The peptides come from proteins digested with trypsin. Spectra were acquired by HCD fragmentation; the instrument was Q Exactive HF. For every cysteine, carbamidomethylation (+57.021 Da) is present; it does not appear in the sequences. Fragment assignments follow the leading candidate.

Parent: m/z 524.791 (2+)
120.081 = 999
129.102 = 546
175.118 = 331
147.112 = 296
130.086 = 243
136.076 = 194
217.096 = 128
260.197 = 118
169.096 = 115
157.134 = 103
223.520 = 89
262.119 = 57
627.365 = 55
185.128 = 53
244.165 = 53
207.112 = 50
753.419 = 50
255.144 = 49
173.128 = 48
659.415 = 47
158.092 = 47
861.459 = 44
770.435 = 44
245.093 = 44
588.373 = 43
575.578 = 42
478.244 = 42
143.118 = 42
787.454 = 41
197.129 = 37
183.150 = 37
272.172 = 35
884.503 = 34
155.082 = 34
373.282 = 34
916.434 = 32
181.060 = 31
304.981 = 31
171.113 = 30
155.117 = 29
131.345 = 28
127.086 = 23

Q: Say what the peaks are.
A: {"147.112": "y1 +K", "260.197": "y2 +L", "373.282": "y3 +I", "588.373": "y5 +NT", "659.415": "y6 +A", "787.454": "y7 +Q", "262.119": "b2 +FN", "129.102": "y1-H2O", "130.086": "y1-NH3", "770.435": "y7-NH3", "245.093": "b2-NH3", "120.081": "Imm-F"}

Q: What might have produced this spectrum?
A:
- FNQANTILK, firm, 99%